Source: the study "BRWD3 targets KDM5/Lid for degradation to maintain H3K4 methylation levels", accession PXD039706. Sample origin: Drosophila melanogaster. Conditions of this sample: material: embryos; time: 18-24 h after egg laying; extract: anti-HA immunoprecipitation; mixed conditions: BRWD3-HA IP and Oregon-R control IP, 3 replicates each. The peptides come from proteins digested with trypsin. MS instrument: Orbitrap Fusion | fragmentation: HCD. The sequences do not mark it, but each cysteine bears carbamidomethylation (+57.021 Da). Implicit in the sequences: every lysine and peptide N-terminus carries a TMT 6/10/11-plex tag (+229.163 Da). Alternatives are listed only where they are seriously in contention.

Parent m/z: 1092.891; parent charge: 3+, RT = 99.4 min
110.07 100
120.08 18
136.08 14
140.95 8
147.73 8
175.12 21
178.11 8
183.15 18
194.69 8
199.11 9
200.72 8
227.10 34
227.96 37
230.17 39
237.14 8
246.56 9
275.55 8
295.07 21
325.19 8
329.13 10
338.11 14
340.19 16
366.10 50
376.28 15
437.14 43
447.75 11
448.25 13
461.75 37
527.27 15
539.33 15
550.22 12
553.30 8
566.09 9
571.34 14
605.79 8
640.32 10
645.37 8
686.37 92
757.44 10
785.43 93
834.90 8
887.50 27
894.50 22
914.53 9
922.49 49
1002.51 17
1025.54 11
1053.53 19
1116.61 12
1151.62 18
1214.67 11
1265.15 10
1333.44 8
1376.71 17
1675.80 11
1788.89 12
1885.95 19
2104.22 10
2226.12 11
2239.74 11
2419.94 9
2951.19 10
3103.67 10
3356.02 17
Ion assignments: [(175.12, "y1"), (645.37, "y5"), (887.50, "y7"), (1002.51, "y8"), (1214.67, "y10"), (571.34, "b4"), (686.37, "b5"), (785.43, "b6"), (922.49, "b7"), (461.75, "b7^2+"), (1053.53, "b8"), (527.27, "b8^2+"), (640.32, "b10^2+"), (757.44, "a6"), (894.50, "a7"), (1025.54, "a8"), (199.11, "internal PE-28"), (227.10, "internal PE"), (237.14, "internal VH"), (325.19, "internal PLN"), (340.19, "internal PEL"), (110.07, "imm(H)"), (230.17, "cleaved tag")]
Shortlist:
* AGNVDVHMPELPLNADCVLDELQTQLR: 0.90
PTMs: only the fixed ones; Molecular formula: C137[13C]4H231N38[15N]O46S2; Intensity explained: 54%; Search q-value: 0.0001; From protein: Ribosomal RNA processing protein 1 homolog (Nnp-1, Q9VJZ7); Position in protein: 310-336; Taxon: Drosophila melanogaster